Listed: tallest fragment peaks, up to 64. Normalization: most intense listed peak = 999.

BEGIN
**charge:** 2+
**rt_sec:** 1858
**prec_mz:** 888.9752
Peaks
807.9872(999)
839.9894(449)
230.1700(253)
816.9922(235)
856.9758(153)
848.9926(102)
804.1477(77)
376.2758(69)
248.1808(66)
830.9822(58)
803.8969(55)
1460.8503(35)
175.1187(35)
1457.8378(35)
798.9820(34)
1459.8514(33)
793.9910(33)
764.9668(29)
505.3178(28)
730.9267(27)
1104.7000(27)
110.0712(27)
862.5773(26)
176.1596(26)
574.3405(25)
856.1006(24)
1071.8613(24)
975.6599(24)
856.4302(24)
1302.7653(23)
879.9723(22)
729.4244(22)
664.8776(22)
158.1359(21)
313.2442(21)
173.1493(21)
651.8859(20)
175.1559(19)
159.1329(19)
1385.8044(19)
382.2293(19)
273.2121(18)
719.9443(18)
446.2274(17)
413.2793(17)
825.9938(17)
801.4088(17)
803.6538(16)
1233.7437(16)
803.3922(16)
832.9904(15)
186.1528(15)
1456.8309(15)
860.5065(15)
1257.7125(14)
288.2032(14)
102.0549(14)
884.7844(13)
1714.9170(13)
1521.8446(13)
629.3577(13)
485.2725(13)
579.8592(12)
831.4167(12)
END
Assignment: [TMT6plex]-S[Phospho]M[Oxidation]EELK[TMT6plex]EK[TMT6plex] (confidence 95%); [TMT6plex]-M[Oxidation]S[Phospho]EELK[TMT6plex]EK[TMT6plex] (confidence 5%)
The order of two neighbouring residues is in doubt.
Elemental formula: C65[13C]12H133N13[15N]3O26PS; Theoretical neutral mass: 1775.9349 Da; Bonds covered: 6 of 7; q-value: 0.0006; Neutral mass: 1775.936 Da; Stretches of unproven order: S1-M2
Fragment annotation for the first candidate: 102.0549: imm(E), 230.1700: whole tag, 376.2758: y1, 446.2274: b2-H3PO4, 505.3178: y2, 839.9894: p-H3PO4^2+, 856.9758: p-CH4SO^2+, 862.5773: y3, 879.9723: p-H2O^2+, 975.6599: y4, 1104.7000: y5, 1233.7437: y6

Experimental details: The sample was prepared from Mus musculus. Experimental condition: strain: C57BL/6J; material: quadriceps muscle; extract: TiO2 phosphopeptide enrichment (acetyl-lysine flow-through); sex: male; mixed groups: young, aged, aged + Corylin, pooled reference. Digest: trypsin. Acquisition instrument: Orbitrap Fusion Lumos.